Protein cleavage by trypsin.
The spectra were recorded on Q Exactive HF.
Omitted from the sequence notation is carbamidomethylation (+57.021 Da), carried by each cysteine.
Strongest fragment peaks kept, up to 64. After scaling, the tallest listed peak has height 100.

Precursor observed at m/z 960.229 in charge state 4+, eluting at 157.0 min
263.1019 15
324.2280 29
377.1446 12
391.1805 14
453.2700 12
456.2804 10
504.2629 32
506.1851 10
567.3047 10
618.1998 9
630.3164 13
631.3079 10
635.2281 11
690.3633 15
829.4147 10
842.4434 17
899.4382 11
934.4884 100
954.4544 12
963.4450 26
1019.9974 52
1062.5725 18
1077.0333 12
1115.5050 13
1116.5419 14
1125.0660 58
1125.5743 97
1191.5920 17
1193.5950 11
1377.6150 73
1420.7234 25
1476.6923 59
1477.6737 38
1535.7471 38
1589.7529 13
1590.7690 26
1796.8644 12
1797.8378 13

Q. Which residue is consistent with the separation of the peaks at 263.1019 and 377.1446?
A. A difference of 114.0427 is observed; it matches asparagine (N), residue mass 114.0429.

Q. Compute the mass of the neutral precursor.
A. 3836.887 Da; that is (m/z − 1.00728) times 4.

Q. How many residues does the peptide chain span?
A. 33 residues in total.

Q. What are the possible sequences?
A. DFNEEIASVEKDVLPIIENFDTQEKPFSVLEDK
Chance of being right: 99%

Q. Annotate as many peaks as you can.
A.
mz,ion
263.1019,b2
324.2280,LPI internal
377.1446,b3
391.1805,y3
453.2700,PIIE internal
456.2804,KDVL internal
504.2629,y4
506.1851,b4
618.1998,b5-NH3
635.2281,b5
690.3633,y6
934.4884,y8
954.4544,y16-H2O 2+
963.4450,y16 2+
1019.9974,y17 2+
1062.5725,y9
1116.5419,y19-NH3 2+
1125.0660,y19 2+
1125.5743,y19 2+ 13C
1377.6150,b12
1420.7234,y12
1476.6923,b13
1535.7471,y13
1589.7529,b14
1796.8644,y15

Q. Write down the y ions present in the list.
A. y3, y4, y6, y8, y9, y12, y13, y15, y16, y17 and y19.